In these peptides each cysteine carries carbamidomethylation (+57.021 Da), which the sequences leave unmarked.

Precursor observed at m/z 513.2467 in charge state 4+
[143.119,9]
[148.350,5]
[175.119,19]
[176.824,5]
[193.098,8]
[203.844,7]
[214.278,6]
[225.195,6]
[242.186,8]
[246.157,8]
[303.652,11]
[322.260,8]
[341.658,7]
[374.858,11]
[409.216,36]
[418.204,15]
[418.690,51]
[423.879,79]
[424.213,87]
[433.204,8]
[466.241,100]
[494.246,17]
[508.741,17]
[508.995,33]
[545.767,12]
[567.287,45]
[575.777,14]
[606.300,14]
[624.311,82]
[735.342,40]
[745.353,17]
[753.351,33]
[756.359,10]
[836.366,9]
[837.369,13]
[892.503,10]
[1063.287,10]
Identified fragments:
y(1) +R 175.119
y(2) +A 246.157
y(3) +Y 409.216
y(4) +G 466.241
y(5) +T 567.287
y(6) +G 624.311
y(7) +E 753.351
b(6) 745.353
b(8)++ +KN 494.246
b(9)++ +Y 575.777
b(10)+++ +F 433.204
y(6)-H2O 606.300
y(6)-H2O++ 303.652
y(7)-H2O 735.342
parent-H2O++++ 508.741
parent-NH3++++ 508.995
Best match: RKEESDKNYFEGTGYAR, probability 0.99
Calculated monoisotopic mass: 2048.9552 Da; Mass error: +1.2 ppm; Organism: Homo sapiens; Precursor neutral mass: 2048.958 Da; Order taken from the database: R1-D6, K7-N8

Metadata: The sample analysed here came from Homo sapiens. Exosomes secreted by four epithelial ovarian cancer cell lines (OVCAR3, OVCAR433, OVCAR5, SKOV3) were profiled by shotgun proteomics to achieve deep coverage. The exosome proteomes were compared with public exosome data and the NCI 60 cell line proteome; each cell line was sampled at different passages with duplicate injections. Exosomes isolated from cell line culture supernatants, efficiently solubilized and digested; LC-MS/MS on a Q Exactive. Recorded for this sample: strain: OVCAR433; material: exosomes from cell culture; health: epithelial ovarian cancer; method: Q Exactive LC-MS/MS. Peptides were produced with trypsin as the protease. Frag. method: HCD.